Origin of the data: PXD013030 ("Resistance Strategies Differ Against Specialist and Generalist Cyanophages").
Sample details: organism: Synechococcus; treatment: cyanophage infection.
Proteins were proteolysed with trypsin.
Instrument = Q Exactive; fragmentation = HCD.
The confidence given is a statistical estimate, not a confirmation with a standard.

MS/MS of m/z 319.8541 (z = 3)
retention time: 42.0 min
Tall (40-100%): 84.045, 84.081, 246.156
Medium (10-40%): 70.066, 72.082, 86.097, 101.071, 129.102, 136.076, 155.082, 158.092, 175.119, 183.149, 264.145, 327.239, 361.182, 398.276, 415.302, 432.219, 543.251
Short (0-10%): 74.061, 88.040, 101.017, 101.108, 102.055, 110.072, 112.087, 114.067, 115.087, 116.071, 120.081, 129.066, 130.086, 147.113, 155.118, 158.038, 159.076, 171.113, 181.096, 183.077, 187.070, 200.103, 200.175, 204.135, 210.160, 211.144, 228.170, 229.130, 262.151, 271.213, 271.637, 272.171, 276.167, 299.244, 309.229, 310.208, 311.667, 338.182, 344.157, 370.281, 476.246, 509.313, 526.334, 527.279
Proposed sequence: KVVAQADAR (high)
Mods: none | Elemental formula: C40H72N14O13 | Calculated mass: 956.5403 Da | Mass error: +0.1 ppm | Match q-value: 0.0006 | Stretches of unproven order: K1-V2
Annotation:
246.156,y2
84.045,imm Q-NH3
84.081,imm K-NH3
361.182,y3
175.119,y1
327.239,b3
398.276,b4
101.071,imm Q
72.082,imm V
543.251,y5-NH3
432.219,y4
158.092,y1-NH3
155.118,b3-H2O++
309.229,b3-H2O
101.108,a1
229.130,y2-NH3
88.040,imm D
370.281,a4
271.637,y5-H2O++
112.087,imm R-NH3
299.244,a3
228.170,b2
159.076,internal-AD-CO
187.070,internal-AD
526.334,b5
210.160,b2-H2O
509.313,b5-NH3
211.144,b2-NH3
200.103,internal-AQ
181.096,y3++
200.175,a2
344.157,y3-NH3
171.113,internal-VA